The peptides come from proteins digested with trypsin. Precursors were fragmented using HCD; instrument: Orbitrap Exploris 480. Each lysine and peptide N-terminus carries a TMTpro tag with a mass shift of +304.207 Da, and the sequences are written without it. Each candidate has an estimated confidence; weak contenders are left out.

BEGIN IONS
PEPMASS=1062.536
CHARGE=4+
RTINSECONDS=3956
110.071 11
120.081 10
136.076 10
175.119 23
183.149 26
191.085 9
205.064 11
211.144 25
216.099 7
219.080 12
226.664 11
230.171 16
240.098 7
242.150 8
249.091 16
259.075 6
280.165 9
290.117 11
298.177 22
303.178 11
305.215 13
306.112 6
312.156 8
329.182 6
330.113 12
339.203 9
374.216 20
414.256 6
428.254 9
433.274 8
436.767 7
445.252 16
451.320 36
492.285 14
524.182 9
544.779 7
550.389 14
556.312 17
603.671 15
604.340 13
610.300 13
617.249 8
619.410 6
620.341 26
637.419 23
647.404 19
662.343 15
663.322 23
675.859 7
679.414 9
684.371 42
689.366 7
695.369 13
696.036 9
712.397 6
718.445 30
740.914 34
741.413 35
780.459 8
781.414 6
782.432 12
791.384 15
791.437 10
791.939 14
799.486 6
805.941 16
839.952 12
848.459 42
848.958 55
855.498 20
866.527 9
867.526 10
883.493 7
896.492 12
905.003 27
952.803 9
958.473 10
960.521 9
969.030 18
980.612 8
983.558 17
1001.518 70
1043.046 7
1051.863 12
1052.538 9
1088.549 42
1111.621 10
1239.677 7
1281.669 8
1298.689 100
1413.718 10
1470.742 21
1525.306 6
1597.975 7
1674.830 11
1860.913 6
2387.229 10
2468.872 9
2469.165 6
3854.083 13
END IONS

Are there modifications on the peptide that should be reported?
Yes, oxidation on M15 and oxidation on M20.

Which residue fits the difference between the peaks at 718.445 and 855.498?
The gap is 137.053, which matches histidine (H), residue mass 137.059.

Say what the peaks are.
175.119 y1, 303.178 y2, 374.216 y3, 445.252 y4, 663.322 y6, 791.384 y7, 1001.518 y9, 1088.549 y10, 544.779 y10^2, 1298.689 y12, 1413.718 y13, 1470.742 y14, 1674.830 y16, 433.274 b1, 647.404 b3, 718.445 b4, 855.498 b5, 428.254 b5^2, 983.558 b6, 492.285 b6^2, 1111.621 b7, 556.312 b7^2, 1239.677 b8, 620.341 b8^2, 684.371 b9^2, 740.914 b10^2, 791.437 b11^2, 848.459 b12^2, 905.003 b13^2, 969.030 b14^2, 1281.669 y12-17, 675.859 b9-17^2, 782.432 b11-18^2, 839.952 b12-17^2, 896.492 b13-17^2, 960.521 b14-17^2, 619.410 a3, 183.149 int PL-28, 191.085 int M[+15.9949]A-28, 205.064 int M[+15.9949]G, 211.144 int PL, 216.099 int TN, 219.080 int M[+15.9949]A, 242.150 int QL, 249.091 int TM[+15.9949], 280.165 int PLS-18, 290.117 int M[+15.9949]AA, 298.177 int PLS, 306.112 int TM[+15.9949]G, 329.182 int LTN, 339.203 int PLQ, 110.071 Imm-H, 120.081 Imm-F, 305.215 whole tag, 741.413 b10^2+i, 791.939 b11^2+i, 848.958 b12^2+i

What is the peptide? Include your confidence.
QTIAHQQQQLTNLQM[+15.9949]AAVTM[+15.9949]GFGDPLSPLQSMAAQR (near certain, 99%)

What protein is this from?
Poly(U)-binding-splicing factor PUF60 (PUF60, Q9UHX1), residues 86 to 121.

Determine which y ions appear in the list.
y1, y2, y3, y4, y6, y7, y9, y10, y12, y13, y14 and y16.